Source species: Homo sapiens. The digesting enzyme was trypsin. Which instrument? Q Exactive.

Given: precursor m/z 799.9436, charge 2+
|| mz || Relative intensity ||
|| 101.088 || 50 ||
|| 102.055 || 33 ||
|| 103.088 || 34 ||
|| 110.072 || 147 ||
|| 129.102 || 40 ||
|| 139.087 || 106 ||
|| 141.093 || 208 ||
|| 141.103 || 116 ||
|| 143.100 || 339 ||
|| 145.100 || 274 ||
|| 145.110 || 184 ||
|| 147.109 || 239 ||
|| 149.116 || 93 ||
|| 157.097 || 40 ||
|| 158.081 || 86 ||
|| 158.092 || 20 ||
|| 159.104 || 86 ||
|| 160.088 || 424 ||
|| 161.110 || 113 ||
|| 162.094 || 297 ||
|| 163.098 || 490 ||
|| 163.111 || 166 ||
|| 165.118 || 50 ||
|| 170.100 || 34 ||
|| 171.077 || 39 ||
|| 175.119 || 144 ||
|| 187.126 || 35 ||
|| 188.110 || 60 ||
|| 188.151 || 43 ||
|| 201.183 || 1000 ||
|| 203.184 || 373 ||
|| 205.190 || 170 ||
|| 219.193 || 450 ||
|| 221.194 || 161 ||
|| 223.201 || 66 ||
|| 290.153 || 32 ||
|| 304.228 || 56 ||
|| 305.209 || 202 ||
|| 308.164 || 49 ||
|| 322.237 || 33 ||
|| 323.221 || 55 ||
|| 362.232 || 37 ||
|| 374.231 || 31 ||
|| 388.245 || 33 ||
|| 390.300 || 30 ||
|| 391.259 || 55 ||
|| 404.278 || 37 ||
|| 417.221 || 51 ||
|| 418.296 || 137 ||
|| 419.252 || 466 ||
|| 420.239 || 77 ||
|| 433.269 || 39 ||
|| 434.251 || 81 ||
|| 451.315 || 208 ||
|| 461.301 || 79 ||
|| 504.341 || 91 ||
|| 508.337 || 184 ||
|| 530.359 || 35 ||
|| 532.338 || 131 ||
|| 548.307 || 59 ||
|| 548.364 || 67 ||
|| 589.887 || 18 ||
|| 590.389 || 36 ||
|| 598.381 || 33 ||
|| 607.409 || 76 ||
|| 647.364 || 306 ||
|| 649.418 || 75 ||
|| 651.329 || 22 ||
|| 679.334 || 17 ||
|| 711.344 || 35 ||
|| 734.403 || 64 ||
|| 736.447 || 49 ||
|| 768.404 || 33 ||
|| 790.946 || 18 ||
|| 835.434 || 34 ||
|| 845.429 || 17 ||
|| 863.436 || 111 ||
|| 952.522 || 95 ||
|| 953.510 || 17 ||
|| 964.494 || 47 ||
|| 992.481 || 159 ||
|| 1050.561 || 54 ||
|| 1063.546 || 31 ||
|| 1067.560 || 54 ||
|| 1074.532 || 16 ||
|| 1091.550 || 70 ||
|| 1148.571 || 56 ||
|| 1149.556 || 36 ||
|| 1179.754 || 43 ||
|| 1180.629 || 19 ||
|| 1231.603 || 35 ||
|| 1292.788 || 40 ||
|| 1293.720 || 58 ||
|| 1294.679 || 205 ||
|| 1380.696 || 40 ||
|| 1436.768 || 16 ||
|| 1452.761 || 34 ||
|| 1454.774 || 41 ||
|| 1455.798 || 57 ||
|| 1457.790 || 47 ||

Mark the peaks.
mz,ion
451.315,y1
508.337,y2
607.409,y3
736.447,y4
952.522,y6
1180.629,y8
419.252,b1
532.338,b2
647.364,b3
734.403,b4
863.436,b5
992.481,b6
1091.550,b7
1148.571,b8
845.429,b5-18
1074.532,b7-17
391.259,a1
504.341,a2
1063.546,a7
790.946,prec-18(2+)
102.055,immonium E
305.209,cleaved tag

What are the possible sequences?
(itraq8)-NIDSEEVGK(itraq8) [confident, 99%]